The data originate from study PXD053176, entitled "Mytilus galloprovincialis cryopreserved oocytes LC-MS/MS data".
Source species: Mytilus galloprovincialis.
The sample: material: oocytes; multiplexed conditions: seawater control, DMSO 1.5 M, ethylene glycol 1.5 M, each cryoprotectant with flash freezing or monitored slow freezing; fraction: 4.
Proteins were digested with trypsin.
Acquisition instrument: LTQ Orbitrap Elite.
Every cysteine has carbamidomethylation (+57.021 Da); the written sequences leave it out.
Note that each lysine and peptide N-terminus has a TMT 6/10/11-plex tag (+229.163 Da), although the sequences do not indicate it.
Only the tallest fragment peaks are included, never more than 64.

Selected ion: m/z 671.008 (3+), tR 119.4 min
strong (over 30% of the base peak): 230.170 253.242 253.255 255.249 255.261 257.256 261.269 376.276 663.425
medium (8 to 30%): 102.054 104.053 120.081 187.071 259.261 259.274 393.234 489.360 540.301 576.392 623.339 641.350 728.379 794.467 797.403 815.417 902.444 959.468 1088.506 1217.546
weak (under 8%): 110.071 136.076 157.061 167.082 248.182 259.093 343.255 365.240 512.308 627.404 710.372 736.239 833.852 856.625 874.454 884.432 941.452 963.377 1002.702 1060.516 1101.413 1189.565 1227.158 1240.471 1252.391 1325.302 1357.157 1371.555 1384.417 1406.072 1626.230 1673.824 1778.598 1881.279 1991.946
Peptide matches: {"YFTSSSGEEMSSLK": "99%"}
Modified residues: only the fixed ones; Formula: C82[13C]8H141N17[15N]2O30S; Intensity explained: 53%; Cleavages seen: 13 of 13; Observed mass: 2010.002 Da
Peak labels: 230.170 [tag ion] | 376.276 [y1+] | 663.425 [y4+] | 540.301 [b2+] | 393.234 [b1+] | 576.392 [y3+] | 641.350 [b3+] | 1088.506 [b8+] | 728.379 [b4+] | 489.360 [y2+] | 959.468 [b7+] | 102.054 [immonium E] | 1217.546 [b9+] | 815.417 [b5+] | 120.081 [immonium F] | 104.053 [immonium M] | 623.339 [b3-H2O+] | 794.467 [y5+] | 902.444 [b6+] | 797.403 [b5-H2O+] | 187.071 [internal-GE] | 365.240 [a1+] | 1060.516 [a8+] | 941.452 [b7-H2O+] | 259.093 [internal-EE] | 512.308 [a2+] | 884.432 [b6-H2O+] | 136.076 [immonium Y] | 1189.565 [a9+] | 710.372 [b4-H2O+] | 874.454 [a6+]